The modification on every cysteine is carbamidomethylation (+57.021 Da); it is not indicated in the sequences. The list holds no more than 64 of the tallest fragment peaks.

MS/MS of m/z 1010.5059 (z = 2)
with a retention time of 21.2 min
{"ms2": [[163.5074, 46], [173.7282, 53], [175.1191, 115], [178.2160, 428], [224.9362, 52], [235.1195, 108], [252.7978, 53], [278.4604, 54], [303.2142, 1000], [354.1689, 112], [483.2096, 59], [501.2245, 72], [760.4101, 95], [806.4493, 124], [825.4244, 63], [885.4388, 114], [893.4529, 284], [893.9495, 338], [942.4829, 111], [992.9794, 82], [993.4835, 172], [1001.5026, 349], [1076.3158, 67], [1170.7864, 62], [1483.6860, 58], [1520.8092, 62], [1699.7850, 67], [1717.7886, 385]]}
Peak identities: y1 (175.1191) | b2 (235.1195) | y2 (303.2142) | b3-18 (354.1689) | b4-18 (483.2096) | b4 (501.2245) | y13^2+ (760.4101) | y7 (806.4493) | y15^2+ (893.4529) | y15^2+ isotope (893.9495) | precursor-18^2+ (1001.5026) | b15-18 (1699.7850) | b15 (1717.7886)
Suggested sequence: HPHEPHEHGRPPPPDKR
Chance of being right: 90%
Alternatives: none
Molecular formula: C88H130N32O24
Precursor mass error: +1.8 ppm
Matched intensity: 68%
Bonds covered: 5 of 16
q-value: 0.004
Order taken from the database: H1-P2, H3-E4, P5-R10, P11-D15

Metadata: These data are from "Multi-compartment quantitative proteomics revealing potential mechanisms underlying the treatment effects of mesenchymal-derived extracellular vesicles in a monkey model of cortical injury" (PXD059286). Taxonomy: Macaca mulatta. The sample: material: depleted plasma; health: cortical injury of primary motor cortex; time: 14 days after injury (before second infusion). Peptides were produced with trypsin as the protease. The instrument in this experiment was Orbitrap Fusion Lumos; ions were fragmented by HCD.